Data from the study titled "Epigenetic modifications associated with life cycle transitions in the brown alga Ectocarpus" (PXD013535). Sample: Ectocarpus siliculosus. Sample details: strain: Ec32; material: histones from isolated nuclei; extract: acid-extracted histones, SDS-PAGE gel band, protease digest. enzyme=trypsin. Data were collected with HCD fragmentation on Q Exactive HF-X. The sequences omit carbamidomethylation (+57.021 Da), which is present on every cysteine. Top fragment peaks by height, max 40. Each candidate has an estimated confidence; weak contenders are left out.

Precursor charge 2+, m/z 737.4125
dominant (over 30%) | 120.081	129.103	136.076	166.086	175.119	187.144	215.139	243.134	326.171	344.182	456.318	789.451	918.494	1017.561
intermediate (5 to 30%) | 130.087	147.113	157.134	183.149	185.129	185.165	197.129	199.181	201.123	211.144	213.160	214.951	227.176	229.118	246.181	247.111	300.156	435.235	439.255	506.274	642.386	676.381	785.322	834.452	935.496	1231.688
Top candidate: LETIVEFADPIVK, confident
PTMs: none; Molecular formula: C69H112N14O21; Theoretical neutral mass: 1472.8126 Da; Error: -1.5 ppm; Taxon: Ectocarpus siliculosus; Precursor neutral mass: 1472.810 Da
Interpreted peaks: {"imm. F": 120.08, "y1-H2O": 129.10, "y1-NH3": 130.09, "y1": 147.11, "internal PI-CO": 183.15, "internal IV-CO": 185.17, "internal VE-CO": 201.12, "internal PI": 211.14, "internal IV": 213.16, "a2": 215.14, "internal VE": 229.12, "b2": 243.13, "y2": 246.18, "b3-H2O": 326.17, "b3": 344.18, "b4-H2O": 439.26, "y4": 456.32, "y6": 642.39, "y7": 789.45, "y8": 918.49, "y9": 1017.56, "y11": 1231.69}